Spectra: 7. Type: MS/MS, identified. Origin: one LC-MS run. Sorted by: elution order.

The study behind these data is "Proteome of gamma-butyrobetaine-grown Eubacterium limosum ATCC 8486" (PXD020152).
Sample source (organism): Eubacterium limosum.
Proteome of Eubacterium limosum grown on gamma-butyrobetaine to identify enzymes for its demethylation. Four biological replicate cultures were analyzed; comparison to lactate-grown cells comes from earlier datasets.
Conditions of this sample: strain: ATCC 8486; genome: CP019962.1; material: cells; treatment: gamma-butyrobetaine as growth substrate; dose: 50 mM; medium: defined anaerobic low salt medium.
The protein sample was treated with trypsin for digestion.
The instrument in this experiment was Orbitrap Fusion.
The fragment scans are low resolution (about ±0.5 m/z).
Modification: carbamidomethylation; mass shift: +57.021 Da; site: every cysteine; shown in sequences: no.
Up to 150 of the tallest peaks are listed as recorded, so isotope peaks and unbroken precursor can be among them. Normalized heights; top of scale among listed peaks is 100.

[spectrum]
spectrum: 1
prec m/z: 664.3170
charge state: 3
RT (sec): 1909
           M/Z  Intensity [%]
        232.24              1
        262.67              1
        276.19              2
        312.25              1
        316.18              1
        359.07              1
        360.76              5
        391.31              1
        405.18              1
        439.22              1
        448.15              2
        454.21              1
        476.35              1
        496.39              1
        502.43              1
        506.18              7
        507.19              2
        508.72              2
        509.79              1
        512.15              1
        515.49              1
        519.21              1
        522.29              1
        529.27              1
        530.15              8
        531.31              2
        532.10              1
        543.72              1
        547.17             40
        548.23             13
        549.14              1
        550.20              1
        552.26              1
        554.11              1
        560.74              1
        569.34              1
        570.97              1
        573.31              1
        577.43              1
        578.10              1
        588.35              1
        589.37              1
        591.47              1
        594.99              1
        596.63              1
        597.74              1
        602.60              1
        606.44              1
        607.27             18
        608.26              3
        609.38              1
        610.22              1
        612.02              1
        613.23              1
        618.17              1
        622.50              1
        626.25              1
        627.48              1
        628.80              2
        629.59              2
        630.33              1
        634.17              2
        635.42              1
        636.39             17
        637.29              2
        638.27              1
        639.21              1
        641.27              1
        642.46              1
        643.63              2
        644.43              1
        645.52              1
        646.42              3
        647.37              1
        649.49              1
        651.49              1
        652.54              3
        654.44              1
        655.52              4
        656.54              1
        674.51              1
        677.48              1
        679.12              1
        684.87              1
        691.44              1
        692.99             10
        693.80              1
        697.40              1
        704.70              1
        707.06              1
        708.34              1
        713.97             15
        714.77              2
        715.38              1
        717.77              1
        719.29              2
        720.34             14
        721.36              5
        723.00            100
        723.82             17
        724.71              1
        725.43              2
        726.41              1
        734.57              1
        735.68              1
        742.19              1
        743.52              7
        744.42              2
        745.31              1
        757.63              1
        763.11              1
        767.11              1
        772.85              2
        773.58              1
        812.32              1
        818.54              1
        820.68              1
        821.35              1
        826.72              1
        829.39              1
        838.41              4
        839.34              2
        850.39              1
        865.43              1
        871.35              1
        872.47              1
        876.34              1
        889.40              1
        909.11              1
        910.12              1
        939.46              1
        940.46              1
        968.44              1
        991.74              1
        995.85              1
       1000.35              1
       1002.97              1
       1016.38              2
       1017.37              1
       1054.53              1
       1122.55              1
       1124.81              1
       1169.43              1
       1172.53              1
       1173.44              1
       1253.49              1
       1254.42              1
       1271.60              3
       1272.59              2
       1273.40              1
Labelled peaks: 360.76 = y6(2+), 506.18 = y4, 507.19 = y4 M+1, 530.15 = b5-NH3, 531.31 = b5-NH3 M+1, 547.17 = b5, 548.23 = b5 M+1, 607.27 = y5, 608.26 = y5 M+1, 636.39 = b12(2+), 692.99 = b13(2+), 713.97 = y13-H2O(2+), 720.34 = y6, 721.36 = y6 M+1, 723.00 = y13(2+), 743.52 = b14(2+), 1271.60 = b12, 1272.59 = b12 M+1
Best candidate: ADFNVPLNEDGVITDDTR
Confidence: fairly confident
Theoretical neutral mass: 1989.9280 Da | Protein's organism: Eubacterium limosum

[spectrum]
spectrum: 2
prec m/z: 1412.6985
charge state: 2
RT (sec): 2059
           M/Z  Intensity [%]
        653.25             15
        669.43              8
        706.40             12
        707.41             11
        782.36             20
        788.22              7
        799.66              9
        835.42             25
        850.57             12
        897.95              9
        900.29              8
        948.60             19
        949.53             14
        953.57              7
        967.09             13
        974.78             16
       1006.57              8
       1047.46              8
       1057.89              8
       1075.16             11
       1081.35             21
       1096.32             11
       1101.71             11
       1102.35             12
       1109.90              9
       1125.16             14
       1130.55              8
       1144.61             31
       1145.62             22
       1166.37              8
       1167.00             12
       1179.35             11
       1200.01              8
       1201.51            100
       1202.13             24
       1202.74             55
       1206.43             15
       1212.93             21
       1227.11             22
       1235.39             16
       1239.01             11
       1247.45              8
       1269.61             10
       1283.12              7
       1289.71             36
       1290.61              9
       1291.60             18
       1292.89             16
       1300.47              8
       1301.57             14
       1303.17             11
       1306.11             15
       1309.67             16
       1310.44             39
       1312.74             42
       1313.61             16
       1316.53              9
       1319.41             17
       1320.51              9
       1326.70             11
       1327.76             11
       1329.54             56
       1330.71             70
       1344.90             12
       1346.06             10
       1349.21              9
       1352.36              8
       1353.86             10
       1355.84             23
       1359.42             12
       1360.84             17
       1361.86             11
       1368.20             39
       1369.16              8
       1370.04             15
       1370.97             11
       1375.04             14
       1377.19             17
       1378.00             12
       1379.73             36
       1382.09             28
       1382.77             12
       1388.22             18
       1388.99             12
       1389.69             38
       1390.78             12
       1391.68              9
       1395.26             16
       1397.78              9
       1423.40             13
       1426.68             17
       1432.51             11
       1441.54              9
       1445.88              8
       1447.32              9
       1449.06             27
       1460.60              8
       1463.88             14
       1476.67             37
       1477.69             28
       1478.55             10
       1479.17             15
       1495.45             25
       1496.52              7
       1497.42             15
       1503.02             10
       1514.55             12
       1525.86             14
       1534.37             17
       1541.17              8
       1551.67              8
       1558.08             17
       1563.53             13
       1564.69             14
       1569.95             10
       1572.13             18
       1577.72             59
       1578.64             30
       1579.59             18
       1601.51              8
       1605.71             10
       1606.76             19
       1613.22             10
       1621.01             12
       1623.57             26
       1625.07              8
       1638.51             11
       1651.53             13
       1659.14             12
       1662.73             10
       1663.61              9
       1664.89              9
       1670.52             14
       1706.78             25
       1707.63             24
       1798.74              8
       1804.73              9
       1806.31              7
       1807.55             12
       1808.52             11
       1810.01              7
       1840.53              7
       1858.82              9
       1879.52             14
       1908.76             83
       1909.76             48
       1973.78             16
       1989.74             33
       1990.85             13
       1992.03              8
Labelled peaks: 706.40 = y6, 835.42 = y7, 1047.46 = y9, 1144.61 = y10, 1145.62 = y10 M+1, 1201.51 = y11, 1247.45 = b13, 1329.54 = y12, 1476.67 = y13, 1577.72 = y14, 1578.64 = y14 M+1, 1605.71 = b16-H2O, 1623.57 = b16, 1662.73 = b17-H2O, 1706.78 = y15, 1707.63 = y15 M+1, 1858.82 = b19-H2O, 1908.76 = y17, 1909.76 = y17 M+1, 1989.74 = b20, 1990.85 = b20 M+1
Best candidate: GNAIGMSSVVTTETFQGPVIETQCIGK
Confidence: confident
Theoretical neutral mass: 2823.3783 Da

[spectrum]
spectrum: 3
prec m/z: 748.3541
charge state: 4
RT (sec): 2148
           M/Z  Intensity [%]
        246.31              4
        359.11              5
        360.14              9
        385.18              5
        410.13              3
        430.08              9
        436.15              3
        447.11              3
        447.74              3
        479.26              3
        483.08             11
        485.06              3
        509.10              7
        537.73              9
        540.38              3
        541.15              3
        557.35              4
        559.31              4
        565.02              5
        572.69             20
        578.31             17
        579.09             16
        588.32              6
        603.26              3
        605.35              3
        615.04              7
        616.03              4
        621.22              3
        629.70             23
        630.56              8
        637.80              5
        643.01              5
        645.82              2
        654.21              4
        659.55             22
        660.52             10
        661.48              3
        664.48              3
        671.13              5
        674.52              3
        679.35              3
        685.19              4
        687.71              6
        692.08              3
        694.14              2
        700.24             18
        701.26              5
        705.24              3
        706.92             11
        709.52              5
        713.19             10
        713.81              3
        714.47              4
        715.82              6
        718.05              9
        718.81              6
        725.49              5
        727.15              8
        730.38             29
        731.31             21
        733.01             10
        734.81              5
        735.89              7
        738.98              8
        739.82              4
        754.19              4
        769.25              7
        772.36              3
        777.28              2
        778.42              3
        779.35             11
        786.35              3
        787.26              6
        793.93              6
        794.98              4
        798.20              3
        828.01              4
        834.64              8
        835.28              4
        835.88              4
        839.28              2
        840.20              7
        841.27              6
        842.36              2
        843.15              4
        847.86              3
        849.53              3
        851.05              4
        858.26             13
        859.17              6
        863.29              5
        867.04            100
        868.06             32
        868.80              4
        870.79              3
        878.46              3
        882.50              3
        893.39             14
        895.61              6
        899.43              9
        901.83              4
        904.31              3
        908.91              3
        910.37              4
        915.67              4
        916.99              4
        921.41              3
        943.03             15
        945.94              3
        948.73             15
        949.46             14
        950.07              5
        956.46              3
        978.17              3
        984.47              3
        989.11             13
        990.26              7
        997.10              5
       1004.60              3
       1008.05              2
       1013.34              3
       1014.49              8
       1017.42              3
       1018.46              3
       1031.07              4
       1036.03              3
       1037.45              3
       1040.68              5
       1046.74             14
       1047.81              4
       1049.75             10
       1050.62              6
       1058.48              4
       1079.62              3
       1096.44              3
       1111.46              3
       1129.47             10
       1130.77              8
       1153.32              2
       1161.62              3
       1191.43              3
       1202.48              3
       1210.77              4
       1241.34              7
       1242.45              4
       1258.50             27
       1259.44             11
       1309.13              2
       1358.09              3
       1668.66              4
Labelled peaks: 483.08 = y8(2+), 629.70 = b11(2+), 659.55 = y5, 660.52 = y5 M+1, 730.38 = y6, 786.35 = b7, 867.04 = y15(2+), 893.39 = y7, 899.43 = b8, 989.11 = y17(2+), 1014.49 = b9, 1046.74 = y18(2+), 1049.75 = b19(2+), 1079.62 = y9, 1129.47 = b10, 1130.77 = b20(2+), 1258.50 = b11, 1259.44 = b11 M+1, 1668.66 = b15
Best candidate: VLESNQDLDDEPEAINEDAYANWIVK
Confidence: confident
Theoretical neutral mass: 2989.3829 Da

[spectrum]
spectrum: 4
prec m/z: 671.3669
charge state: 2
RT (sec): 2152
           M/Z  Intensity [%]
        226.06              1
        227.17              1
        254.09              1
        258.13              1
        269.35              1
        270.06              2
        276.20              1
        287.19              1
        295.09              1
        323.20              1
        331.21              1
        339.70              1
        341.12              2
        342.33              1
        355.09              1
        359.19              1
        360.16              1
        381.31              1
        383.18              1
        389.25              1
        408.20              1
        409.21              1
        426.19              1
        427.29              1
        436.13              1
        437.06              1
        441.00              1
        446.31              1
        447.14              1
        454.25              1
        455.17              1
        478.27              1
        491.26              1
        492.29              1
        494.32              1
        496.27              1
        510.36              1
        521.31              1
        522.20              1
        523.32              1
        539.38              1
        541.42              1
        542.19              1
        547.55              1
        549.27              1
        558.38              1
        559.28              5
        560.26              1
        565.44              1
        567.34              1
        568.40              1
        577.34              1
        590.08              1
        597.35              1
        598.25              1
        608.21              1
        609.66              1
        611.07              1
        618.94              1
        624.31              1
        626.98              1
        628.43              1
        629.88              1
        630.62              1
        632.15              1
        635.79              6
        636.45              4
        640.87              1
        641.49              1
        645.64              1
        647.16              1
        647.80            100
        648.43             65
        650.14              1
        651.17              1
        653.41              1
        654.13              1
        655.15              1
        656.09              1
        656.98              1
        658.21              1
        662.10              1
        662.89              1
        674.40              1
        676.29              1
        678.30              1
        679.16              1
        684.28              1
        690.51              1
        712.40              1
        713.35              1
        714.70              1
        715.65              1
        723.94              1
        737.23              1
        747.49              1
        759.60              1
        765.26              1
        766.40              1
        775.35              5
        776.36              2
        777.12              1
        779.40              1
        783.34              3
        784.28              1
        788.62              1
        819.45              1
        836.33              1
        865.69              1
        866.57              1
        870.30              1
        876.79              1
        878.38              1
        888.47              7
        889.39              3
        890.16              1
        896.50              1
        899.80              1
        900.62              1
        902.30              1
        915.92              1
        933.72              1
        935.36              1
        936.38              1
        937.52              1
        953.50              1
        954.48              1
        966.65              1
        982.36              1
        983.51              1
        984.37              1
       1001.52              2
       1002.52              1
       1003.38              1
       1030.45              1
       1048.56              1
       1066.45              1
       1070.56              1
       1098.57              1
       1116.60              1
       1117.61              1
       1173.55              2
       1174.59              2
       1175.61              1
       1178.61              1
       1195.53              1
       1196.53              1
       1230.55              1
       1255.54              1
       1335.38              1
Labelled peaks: 559.28 = y5, 560.26 = y5 M+1, 635.79 = y12(2+), 775.35 = y7, 776.36 = y7 M+1, 783.34 = b8, 784.28 = b8 M+1, 888.47 = y8, 889.39 = y8 M+1, 1001.52 = y9, 1002.52 = y9 M+1, 1173.55 = y11, 1174.59 = y11 M+1
Best candidate: APGDILTDLGLEK
Confidence: fairly confident
Theoretical neutral mass: 1340.7187 Da

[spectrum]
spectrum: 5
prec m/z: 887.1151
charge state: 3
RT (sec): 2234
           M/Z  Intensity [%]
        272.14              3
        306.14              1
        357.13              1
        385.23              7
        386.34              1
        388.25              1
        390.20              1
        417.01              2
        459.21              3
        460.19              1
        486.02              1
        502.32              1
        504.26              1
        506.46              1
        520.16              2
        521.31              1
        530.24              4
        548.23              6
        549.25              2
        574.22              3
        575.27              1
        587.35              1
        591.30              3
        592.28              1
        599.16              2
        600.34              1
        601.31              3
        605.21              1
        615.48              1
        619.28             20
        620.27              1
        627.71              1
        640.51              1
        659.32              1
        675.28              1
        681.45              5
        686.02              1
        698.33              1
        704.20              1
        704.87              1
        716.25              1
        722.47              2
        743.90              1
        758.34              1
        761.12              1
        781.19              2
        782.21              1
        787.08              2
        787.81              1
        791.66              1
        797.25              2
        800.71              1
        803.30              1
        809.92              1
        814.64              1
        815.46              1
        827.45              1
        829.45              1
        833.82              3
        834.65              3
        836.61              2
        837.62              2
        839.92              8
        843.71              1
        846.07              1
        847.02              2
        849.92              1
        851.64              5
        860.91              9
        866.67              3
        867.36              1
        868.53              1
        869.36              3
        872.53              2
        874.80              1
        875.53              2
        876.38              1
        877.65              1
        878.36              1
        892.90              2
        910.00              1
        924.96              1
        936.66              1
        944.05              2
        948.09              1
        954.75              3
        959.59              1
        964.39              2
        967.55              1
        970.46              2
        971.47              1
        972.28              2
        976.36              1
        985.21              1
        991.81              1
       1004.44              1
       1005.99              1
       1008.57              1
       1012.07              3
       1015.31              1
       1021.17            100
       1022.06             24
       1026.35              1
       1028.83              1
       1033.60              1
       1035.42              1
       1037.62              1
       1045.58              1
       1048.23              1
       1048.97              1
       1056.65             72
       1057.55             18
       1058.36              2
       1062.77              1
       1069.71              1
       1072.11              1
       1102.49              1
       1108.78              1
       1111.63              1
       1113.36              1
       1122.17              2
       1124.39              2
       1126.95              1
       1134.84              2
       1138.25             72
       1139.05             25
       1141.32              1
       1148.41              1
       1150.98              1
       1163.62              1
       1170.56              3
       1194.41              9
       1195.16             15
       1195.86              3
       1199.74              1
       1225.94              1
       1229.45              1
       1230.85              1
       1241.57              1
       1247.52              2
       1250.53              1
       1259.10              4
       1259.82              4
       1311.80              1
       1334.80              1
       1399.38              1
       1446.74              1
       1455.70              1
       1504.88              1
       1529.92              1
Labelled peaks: 272.14 = b3, 385.23 = b4, 386.34 = b4 M+1, 530.24 = b5-H2O, 548.23 = b5, 549.25 = b5 M+1, 601.31 = b6-H2O, 619.28 = b6, 620.27 = b6 M+1, 839.92 = y22(3+), 970.46 = y8, 971.47 = y8 M+1, 1012.07 = y18-H2O(2+), 1021.17 = y18(2+), 1056.65 = y19(2+), 1138.25 = y20(2+), 1170.56 = y10, 1194.41 = y21(2+), 1259.10 = y22(2+)
Best candidate: AAELYAPGVLVEFETVPDFTEHPK
Confidence: confident
Theoretical neutral mass: 2658.3217 Da

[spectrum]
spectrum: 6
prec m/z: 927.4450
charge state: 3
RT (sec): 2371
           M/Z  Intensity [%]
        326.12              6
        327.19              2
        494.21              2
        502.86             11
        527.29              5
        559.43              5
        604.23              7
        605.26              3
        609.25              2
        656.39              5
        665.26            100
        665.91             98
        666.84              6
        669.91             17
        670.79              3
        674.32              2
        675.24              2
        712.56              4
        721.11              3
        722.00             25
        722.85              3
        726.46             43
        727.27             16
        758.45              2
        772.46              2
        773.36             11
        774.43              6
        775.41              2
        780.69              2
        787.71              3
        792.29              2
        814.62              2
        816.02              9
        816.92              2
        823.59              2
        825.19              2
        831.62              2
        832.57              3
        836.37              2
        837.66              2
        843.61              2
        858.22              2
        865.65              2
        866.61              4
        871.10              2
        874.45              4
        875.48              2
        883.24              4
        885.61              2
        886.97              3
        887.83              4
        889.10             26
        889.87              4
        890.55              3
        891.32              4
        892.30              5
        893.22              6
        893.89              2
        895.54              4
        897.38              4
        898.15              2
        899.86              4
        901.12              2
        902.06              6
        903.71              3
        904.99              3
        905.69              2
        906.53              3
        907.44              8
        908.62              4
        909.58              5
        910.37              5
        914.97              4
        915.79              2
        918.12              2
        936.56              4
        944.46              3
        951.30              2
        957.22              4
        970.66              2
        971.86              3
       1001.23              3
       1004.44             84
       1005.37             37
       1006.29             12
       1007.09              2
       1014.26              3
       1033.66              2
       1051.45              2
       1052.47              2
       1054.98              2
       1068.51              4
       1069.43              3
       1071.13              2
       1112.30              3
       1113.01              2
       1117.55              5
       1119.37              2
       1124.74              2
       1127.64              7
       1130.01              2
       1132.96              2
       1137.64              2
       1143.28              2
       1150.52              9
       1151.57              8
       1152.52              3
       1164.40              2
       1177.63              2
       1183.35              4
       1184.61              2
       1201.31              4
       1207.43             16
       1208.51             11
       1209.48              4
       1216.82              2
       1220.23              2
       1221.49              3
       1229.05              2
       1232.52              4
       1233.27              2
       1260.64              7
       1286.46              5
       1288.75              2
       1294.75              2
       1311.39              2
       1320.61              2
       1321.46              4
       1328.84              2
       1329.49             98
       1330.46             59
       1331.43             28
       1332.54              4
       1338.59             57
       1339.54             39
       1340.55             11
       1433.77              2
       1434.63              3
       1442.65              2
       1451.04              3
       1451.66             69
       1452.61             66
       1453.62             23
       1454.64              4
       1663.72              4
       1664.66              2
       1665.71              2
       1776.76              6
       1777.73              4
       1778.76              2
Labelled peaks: 502.86 = y9(2+), 527.29 = b6, 665.26 = y12(2+), 669.91 = b13(2+), 722.00 = y13(2+), 726.46 = b14(2+), 773.36 = b8, 774.43 = b8 M+1, 816.02 = y15(2+), 836.37 = y7, 889.10 = b17(2+), 907.44 = y8, 908.62 = y8 M+1, 936.56 = b9, 1004.44 = y9 or y18(2+), 1051.45 = b10, 1052.47 = b10 M+1, 1117.55 = y10, 1127.64 = y20(2+), 1150.52 = b11, 1151.57 = b11 M+1, 1207.43 = b12, 1208.51 = b12 M+1, 1232.52 = y11, 1320.61 = b13-H2O, 1329.49 = y12, 1330.46 = y12 M+1, 1338.59 = b13, 1339.54 = b13 M+1, 1442.65 = y13, 1451.66 = b14, 1452.61 = b14 M+1, 1663.72 = b16, 1664.66 = b16 M+1, 1776.76 = b17, 1777.73 = b17 M+1
Best candidate: LAGADVFVYDVGMIPDLPADCEAVDK
Confidence: confident
Theoretical neutral mass: 2779.3085 Da | Protein's organism: Eubacterium limosum

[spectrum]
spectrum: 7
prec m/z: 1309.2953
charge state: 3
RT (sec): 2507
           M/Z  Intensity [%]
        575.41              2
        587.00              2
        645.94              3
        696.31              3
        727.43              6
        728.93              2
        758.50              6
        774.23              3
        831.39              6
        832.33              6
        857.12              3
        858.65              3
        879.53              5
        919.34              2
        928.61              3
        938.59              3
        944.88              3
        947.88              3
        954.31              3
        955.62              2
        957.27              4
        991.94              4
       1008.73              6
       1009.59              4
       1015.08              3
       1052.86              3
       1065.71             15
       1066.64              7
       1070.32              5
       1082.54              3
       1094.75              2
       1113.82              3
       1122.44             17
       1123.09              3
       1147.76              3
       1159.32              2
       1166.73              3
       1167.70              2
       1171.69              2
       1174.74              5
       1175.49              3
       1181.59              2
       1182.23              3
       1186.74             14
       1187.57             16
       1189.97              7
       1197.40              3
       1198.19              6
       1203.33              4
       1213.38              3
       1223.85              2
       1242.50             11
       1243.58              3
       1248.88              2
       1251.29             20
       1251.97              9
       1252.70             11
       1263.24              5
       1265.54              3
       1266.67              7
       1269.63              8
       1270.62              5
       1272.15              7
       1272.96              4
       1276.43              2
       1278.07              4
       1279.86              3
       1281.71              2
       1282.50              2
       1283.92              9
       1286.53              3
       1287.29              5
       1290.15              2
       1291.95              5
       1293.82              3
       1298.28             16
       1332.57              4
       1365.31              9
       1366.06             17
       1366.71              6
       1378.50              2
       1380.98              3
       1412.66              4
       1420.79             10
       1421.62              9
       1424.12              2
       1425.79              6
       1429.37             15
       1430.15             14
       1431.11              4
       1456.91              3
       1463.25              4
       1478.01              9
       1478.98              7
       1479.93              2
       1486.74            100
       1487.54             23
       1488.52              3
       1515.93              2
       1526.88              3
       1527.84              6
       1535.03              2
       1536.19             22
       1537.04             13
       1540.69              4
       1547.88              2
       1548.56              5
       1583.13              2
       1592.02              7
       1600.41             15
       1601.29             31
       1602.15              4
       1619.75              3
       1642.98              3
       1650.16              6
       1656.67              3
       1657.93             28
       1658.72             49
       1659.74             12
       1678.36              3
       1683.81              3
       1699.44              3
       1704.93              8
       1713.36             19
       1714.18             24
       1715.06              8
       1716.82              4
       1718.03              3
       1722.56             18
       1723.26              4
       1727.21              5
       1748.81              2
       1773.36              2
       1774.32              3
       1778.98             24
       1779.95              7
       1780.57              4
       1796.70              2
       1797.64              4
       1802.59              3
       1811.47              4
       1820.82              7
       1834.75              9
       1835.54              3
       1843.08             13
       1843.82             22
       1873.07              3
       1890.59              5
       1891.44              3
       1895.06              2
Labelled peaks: 727.43 = b6, 831.39 = y9, 955.62 = b8, 1065.71 = y20(2+), 1122.44 = y21(2+), 1186.74 = y22(2+), 1251.29 = y23(2+), 1298.28 = b22(2+), 1365.31 = y25(2+), 1425.79 = b12, 1429.37 = y26(2+), 1536.19 = y28(2+), 1600.41 = y29(2+), 1657.93 = y30(2+), 1683.81 = b14, 1843.08 = y33(2+)
Best candidate: IQEIQDEVNQDIEELNEELEALQKEDGEAVADAAK
Confidence: fairly confident
Theoretical neutral mass: 3924.8600 Da